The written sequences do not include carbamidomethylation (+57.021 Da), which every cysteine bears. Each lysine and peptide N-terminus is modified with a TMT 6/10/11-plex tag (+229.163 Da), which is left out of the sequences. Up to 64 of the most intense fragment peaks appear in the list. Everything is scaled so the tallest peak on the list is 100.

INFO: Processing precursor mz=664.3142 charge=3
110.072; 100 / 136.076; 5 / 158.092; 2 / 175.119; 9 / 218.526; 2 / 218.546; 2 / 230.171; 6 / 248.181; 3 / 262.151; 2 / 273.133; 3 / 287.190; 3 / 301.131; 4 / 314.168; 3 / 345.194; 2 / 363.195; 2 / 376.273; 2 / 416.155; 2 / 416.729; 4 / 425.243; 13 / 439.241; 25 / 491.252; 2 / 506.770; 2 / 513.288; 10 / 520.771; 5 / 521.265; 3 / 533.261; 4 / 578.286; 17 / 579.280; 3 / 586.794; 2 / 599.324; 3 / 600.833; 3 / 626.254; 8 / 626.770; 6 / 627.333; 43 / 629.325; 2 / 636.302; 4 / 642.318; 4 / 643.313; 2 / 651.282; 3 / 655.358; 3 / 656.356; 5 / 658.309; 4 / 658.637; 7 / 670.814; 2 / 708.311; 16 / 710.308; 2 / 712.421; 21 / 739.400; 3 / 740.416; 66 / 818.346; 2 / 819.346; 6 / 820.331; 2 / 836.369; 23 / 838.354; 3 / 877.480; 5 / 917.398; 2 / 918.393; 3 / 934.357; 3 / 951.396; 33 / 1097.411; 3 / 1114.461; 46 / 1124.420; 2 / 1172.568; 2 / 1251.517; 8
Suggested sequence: GPENLHYDQGCQTSR, probability 0.99
Modified residues: only the fixed ones
Chemical formula: C79[13C]4H128N25[15N]O29S
Monoisotopic mass: 1989.9166 Da
Organism: Rattus norvegicus
Order not fixed by the main ion series: P2-E3
Matched peaks:
110.072; 100 immonium H / 136.076; 5 immonium Y / 158.092; 2 y1-NH3+ / 175.119; 9 y1+ / 218.526; 2 unknown / 218.546; 2 unknown / 230.171; 6 cleaved tag / 248.181; 3 unknown / 262.151; 2 y2+ / 273.133; 3 int. HY-CO / 287.190; 3 b1+ / 301.131; 4 int. HY / 314.168; 3 unknown / 345.194; 2 y3-H2O+ / 363.195; 2 y3+ / 376.273; 2 unknown / 416.155; 2 int. HYD / 416.729; 4 unknown / 425.243; 13 unknown / 439.241; 25 b6++ / 491.252; 2 y4+ / 506.770; 2 unknown / 513.288; 10 b3+ / 520.771; 5 b7++ / 521.265; 3 unknown / 533.261; 4 unknown / 578.286; 17 b8++ / 579.280; 3 unknown / 586.794; 2 unknown / 599.324; 3 unknown / 600.833; 3 unknown / 626.254; 8 y10++ / 626.770; 6 unknown / 627.333; 43 b4+ / 629.325; 2 unknown / 636.302; 4 unknown / 642.318; 4 b9++ / 643.313; 2 unknown / 651.282; 3 y5+ / 655.358; 3 unknown / 656.356; 5 unknown / 658.309; 4 precursor-H2O+++ / 658.637; 7 precursor-NH3+++ / 670.814; 2 b10++ / 708.311; 16 y6+ / 710.308; 2 unknown / 712.421; 21 a5+ / 739.400; 3 unknown / 740.416; 66 b5+ / 818.346; 2 y7-H2O+ / 819.346; 6 y7-NH3+ / 820.331; 2 unknown / 836.369; 23 y7+ / 838.354; 3 unknown / 877.480; 5 b6+ / 917.398; 2 unknown / 918.393; 3 unknown / 934.357; 3 y8-NH3+ / 951.396; 33 y8+ / 1097.411; 3 unknown / 1114.461; 46 y9+ / 1124.420; 2 unknown / 1172.568; 2 unknown / 1251.517; 8 y10+

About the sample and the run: Material from Rattus norvegicus was analysed. Experimental condition: material: adenohypophysis; multiplexed conditions: negative control and GnRH (gonadorelin) treated. For digestion, trypsin was used. Instrument: Q Exactive HF; fragmentation: HCD.